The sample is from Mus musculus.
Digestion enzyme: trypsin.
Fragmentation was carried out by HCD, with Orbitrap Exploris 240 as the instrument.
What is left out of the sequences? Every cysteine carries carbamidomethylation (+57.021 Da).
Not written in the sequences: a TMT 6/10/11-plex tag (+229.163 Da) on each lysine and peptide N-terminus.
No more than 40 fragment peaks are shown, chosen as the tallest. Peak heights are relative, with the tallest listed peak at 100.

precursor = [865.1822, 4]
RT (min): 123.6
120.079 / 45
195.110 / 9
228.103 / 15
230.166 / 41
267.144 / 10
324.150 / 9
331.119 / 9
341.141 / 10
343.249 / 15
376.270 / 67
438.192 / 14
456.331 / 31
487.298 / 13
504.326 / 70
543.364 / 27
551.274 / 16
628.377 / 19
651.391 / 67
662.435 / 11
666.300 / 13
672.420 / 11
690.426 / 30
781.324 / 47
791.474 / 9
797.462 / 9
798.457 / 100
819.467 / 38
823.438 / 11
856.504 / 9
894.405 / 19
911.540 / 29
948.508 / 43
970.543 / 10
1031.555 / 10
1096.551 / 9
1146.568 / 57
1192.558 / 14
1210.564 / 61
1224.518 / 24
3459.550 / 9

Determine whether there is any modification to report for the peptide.
Yes, this peptide has oxidation on M7.

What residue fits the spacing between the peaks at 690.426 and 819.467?
Between the peaks lies a gap of 129.041, matching glutamate (E), for which the residue mass is 129.043.

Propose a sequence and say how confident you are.
1. IISFEEM(+15.99)DPPENIDDIQSDLIFFQK: 0.99

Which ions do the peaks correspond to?
y1 376.270
y2 504.326
y3 651.391
y4 798.457
y5 911.540
b1 343.249
b2 456.331
b3 543.364
b4 690.426
b5 819.467
b6 948.508
b8 1210.564
y2-NH3 487.298
b4-H2O 672.420
b8-CH4SO 1146.568
b8-H2O 1192.558
a4 662.435
a5 791.474
int(PP) 195.110
int(PPE) 324.150
int(QSD) 331.119
int(PEN) 341.141
int(PPEN) 438.192
int(PPENI) 551.274
int(PPENID) 666.300
Imm-F 120.079
intact tag 230.166

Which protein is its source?
Interleukin-18 (Il18, P70380), residues 114 to 138.

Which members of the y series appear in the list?
y1, y2, y3, y4 and y5.